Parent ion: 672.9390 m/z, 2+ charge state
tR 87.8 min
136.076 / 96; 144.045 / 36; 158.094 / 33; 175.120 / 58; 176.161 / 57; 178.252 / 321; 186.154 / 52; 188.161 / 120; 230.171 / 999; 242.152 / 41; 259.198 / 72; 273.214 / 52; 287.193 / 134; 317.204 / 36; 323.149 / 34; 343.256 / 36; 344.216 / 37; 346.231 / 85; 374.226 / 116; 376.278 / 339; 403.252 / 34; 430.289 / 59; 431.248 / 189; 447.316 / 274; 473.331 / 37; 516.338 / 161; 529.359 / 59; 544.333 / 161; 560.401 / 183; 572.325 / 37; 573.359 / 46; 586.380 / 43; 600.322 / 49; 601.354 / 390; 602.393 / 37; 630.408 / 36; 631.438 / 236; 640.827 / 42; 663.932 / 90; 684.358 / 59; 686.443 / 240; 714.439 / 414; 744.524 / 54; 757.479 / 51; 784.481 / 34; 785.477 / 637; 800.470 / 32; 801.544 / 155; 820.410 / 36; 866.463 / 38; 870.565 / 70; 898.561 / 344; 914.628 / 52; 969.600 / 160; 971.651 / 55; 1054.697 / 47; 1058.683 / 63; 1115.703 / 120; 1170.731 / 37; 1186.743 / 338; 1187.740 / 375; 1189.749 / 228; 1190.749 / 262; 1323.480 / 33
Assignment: (+229.16)-GSGLGLAIAK(+229.16) (85%) or (+229.16)-GSGLGLALAK(+229.16) (10%)
PTMs: a TMT 6/10/11-plex tag on the N-terminus and a TMT 6/10/11-plex tag on K10 | Calculated monoisotopic mass: 1343.8542 Da | Precursor error: +6.8 ppm | Neutral mass: 1343.863 Da
Peak assignments, assuming the first:
- 230.171: tag ion
- 242.152: GLA internal
- 259.198: a1
- 287.193: b1
- 346.231: a2
- 374.226: b2
- 376.278: y1
- 403.252: a3
- 430.289: y2-NH3
- 431.248: b3
- 447.316: y2
- 516.338: a4
- 544.333: b4
- 560.401: y3
- 573.359: a5
- 601.354: b5
- 631.438: y4
- 663.932: precursor-H2O²⁺
- 686.443: a6
- 714.439: b6
- 744.524: y5
- 757.479: a7
- 785.477: b7
- 801.544: y6
- 870.565: a8
- 898.561: b8
- 914.628: y7
- 969.600: b9
- 971.651: y8
- 1058.683: y9

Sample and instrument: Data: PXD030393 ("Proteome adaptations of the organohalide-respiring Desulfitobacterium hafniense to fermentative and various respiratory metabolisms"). The sample under study is from Desulfitobacterium hafniense DCB-2. Sample conditions: strain: DCB-2; material: cells; extract: OFF-Gel peptide fraction; fraction: 12. The digest was prepared with trypsin. Tandem mass spectra were obtained on Orbitrap Fusion Lumos by means of HCD fragmentation.